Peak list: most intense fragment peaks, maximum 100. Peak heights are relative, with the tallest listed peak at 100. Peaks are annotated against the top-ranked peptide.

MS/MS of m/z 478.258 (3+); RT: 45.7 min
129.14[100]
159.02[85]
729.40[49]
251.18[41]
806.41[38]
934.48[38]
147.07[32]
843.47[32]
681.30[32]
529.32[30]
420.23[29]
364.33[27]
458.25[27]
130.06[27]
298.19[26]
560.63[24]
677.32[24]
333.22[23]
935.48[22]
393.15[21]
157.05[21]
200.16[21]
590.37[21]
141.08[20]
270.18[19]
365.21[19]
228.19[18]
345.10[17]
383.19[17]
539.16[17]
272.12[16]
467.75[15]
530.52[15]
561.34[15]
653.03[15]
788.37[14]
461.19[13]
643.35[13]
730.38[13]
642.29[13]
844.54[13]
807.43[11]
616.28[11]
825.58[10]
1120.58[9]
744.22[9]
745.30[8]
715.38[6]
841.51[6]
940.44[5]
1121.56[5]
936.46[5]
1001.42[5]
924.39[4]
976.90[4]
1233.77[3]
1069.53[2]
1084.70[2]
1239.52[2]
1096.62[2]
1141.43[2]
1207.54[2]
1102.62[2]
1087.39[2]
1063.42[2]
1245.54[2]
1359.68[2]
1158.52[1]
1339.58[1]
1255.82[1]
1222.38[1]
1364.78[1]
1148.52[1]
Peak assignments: 147.07 -> y1 +K | 333.22 -> y2 +W | 420.23 -> y3 +S | 590.37 -> y5 +GL | 677.32 -> y6 +S | 806.41 -> y7 +E | 934.48 -> y8 +K | 467.75 -> y8 2+ | 1120.58 -> y9 +W | 560.63 -> y9 2+ | 1233.77 -> y10 +L | 653.03 -> y11 2+ +A | 681.30 -> y12 2+ +G | 200.16 -> b3 +AGA | 843.47 -> b8 | 788.37 -> y7-H2O | 129.14 -> b2 or y1-H2O | 159.02 -> immonium W | 807.43 -> y7 isotope | 844.54 -> b8 isotope | 935.48 -> y8 isotope | 1121.56 -> y9 isotope
Putative peptide: AGALWKESGLSWK
Posterior probability: 99%
Other candidates: n/a
Molecular formula: C67H101N17O18
Calculated mass: 1431.7510 Da
Cleavages seen: 11 of 12
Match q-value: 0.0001
Measured neutral mass: 1431.752 Da

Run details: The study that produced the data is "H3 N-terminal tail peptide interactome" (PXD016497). Source species: Xenopus laevis. Sample conditions: material: egg extract; extract: biotinylated H3.3 N-terminal tail peptide pull-down, streptavidin beads. Digest: trypsin. MS instrument: Orbitrap Fusion | fragmentation: HCD. MS2 resolution: low (0.5 m/z tolerance).